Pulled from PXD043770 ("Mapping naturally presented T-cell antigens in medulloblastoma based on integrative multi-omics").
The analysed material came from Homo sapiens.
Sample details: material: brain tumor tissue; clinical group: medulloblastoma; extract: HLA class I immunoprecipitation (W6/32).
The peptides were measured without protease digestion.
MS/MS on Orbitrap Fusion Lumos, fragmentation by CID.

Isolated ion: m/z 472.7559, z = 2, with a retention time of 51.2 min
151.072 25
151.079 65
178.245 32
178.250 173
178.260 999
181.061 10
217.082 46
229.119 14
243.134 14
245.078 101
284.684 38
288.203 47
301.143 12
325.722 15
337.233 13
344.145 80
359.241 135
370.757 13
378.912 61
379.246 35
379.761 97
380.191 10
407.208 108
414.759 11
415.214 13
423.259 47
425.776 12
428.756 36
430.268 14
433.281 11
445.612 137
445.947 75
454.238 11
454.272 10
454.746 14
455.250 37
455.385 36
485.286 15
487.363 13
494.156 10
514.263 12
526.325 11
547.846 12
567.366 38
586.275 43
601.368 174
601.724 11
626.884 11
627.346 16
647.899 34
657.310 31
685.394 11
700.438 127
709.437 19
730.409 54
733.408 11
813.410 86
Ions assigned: 288.203 y2 +RI; 359.241 y3 +A; 601.368 y5 +EL; 700.438 y6 +V; 245.078 b2 +DE; 344.145 b3 +V; 586.275 b5 +EL; 657.310 b6 +A; 813.410 b7 +R; 407.208 b7^2; 217.082 a2
Top hit: DEVELARI
Reliability: 95%
Alternative assignments: none close
Mods: none; Monoisotopic mass: 943.4975 Da; Error: -0.2 ppm; Intensity explained: 29%; Cleavages seen: 5 of 7; Protein match: Protein phosphatase 1G (PPM1G, O15355); Position in protein: 370-377; Taxon: Homo sapiens; Precursor neutral mass: 943.497 Da